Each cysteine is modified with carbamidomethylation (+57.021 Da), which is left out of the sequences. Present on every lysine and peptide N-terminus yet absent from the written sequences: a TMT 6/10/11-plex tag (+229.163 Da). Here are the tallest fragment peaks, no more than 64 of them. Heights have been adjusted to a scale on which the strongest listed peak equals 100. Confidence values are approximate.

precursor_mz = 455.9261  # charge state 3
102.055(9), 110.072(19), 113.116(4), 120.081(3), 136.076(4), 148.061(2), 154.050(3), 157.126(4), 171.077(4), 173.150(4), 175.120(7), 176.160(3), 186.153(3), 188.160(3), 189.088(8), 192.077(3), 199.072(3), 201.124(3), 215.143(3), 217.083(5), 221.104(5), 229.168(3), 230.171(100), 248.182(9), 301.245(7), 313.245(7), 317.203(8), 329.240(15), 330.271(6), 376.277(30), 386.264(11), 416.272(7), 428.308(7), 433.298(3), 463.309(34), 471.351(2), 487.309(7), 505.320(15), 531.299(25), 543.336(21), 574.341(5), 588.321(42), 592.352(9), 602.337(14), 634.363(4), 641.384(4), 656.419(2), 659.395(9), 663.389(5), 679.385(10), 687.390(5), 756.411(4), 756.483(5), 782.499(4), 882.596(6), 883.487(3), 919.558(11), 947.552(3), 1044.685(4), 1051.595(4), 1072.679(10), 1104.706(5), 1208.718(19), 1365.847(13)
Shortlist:
1. SVDGVSESK	firm
PTMs: only the fixed ones | Elemental formula: C52[13C]8H102N12[15N]2O21 | Calculated mass: 1364.7553 Da | Mass error: +0.9 ppm | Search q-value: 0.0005 | Measured neutral mass: 1364.756 Da | Order not shown by the fragments: none
Marked peaks: tag ion at 230.171; b4 at 588.321; y2 at 463.309; y1 at 376.277; b3 at 531.299; y4 at 679.385; a5 at 659.395; y3 at 592.352; Imm-E at 102.055; b1 at 317.203; b2 at 416.272; b5 at 687.390; y3-H2O at 574.341; b6-H2O at 756.411

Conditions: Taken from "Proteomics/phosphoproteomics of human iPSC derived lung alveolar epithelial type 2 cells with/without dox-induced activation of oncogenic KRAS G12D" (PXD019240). Biological source: Homo sapiens. Peptides were generated by digestion with trypsin. What were the spectra measured on? Q Exactive HF-X. Processing: isotope clusters collapsed and converted to charge 1; other peaks left as measured.